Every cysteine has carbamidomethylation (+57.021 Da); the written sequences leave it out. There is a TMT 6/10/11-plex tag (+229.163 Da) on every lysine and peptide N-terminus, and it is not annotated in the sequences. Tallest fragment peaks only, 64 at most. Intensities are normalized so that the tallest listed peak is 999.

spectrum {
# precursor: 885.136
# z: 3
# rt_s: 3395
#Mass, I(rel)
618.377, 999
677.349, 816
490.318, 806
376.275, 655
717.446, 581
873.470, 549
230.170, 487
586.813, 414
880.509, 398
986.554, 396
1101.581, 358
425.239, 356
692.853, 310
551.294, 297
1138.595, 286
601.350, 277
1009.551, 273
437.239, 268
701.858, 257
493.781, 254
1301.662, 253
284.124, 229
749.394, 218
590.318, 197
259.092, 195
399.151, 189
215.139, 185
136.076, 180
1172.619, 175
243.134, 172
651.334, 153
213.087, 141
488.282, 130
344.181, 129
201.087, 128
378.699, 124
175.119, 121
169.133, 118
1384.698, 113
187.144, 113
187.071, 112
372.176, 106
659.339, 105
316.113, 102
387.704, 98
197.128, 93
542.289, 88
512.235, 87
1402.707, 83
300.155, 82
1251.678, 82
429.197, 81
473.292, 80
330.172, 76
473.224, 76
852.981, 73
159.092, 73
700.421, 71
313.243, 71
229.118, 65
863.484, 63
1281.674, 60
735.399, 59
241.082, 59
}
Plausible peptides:
  SCLSPVLDAETLEEYVQNK	confident, 99%
Modifications: only the fixed ones
Elemental formula: C110[13C]8H191N25[15N]2O39S
Monoisotopic mass: 2652.3722 Da
Backbone bonds with an ion: 15 of 18
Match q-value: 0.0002
Neutral mass: 2652.386 Da
Stretches of unproven order: S1-L3, P5-V6
Ion assignments: 136.076 = immonium Y, 169.133 = int(PV-CO), 187.071 = int(DA), 187.144 = int(TL-CO), 197.128 = int(PV), 201.087 = int(AE), 215.139 = int(TL), 229.118 = int(LD), 230.170 = whole tag, 241.082 = int(EE-H2O), 243.134 = int(LE), 259.092 = int(EE), 300.155 = int(LDA), 316.113 = int(DAE), 344.181 = int(ETL), 372.176 = int(LEE), 376.275 = y1, 425.239 = int(PVLD), 429.197 = int(LDAE), 473.224 = int(ETLE), 473.292 = y2-NH3, 490.318 = y2, 590.318 = b3, 601.350 = y3-NH3, 618.377 = y3, 659.339 = b4-H2O, 677.349 = b4, 700.421 = y4-NH3, 717.446 = y4, 863.484 = y5-NH3, 873.470 = b6, 880.509 = y5, 986.554 = b7, 1009.551 = y6, 1101.581 = b8, 1138.595 = y7, 1172.619 = b9, 1251.678 = y8, 1301.662 = b10, 1384.698 = b11-H2O, 1402.707 = b11

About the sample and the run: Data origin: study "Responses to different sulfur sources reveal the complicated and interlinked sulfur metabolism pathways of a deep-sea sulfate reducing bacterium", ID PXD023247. The biological source of the sample is Oceanidesulfovibrio marinus. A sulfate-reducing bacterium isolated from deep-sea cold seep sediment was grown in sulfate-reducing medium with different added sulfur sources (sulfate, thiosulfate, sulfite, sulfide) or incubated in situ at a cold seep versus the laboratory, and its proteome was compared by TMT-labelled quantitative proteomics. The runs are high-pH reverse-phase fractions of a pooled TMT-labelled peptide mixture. Recorded for this sample: run type: fraction series; strain: CS1; material: cells. The proteins had been digested by trypsin. Note that the data were acquired on Q Exactive Plus with HCD fragmentation.